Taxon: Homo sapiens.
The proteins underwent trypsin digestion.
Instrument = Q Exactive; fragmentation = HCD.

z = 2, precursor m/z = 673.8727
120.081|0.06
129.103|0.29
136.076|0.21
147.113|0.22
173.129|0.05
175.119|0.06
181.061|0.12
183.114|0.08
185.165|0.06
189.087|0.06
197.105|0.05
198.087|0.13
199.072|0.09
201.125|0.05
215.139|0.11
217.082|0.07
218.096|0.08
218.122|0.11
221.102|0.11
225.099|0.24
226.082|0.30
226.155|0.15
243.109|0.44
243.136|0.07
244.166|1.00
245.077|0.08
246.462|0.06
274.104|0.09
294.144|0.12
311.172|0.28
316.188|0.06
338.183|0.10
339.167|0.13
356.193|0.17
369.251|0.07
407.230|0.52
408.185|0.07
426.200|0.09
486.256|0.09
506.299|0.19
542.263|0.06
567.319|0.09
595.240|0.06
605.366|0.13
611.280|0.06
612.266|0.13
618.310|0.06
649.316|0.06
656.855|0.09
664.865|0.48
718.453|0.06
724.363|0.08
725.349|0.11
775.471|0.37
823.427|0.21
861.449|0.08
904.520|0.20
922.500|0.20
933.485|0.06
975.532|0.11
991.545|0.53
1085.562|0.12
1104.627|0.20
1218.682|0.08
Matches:
- QNISEGLVVYPK | 0.99
Chemical formula: C61H99N15O19
Calculated mass: 1345.7242 Da
Matched intensity: 76%
Cleavages seen: 11 of 11
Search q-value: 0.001
Protein match: Adenylosuccinate lyase (ADSL, P30566)
Species: Homo sapiens
Observed mass: 1345.731 Da
Residues the ladder does not order: none
Fragment matches:
ion	m/z
y1-H2O	129.10
immonium Y	136.08
y1	147.11
internal-IS-CO	173.13
internal-IS-H2O	183.11
internal-SE-CO	189.09
internal-SE-H2O	199.07
internal-IS	201.13
internal-SE	217.08
b2-H2O	225.10
b2-NH3	226.08
y2-H2O	226.16
b2	243.11
y2	244.17
internal-SEG	274.10
b3-H2O	338.18
b3-NH3	339.17
b3	356.19
internal-GLVV	369.25
y3	407.23
b4-NH3	426.20
y4	506.30
y5	605.37
b6-H2O	611.28
b6-NH3	612.27
precursor-H2O^2+	664.87
y6	718.45
b7-H2O	724.36
b7-NH3	725.35
y7	775.47
b8-H2O	823.43
y8	904.52
b9-H2O	922.50
y9	991.55
b10-H2O	1085.56
y10	1104.63
y11	1218.68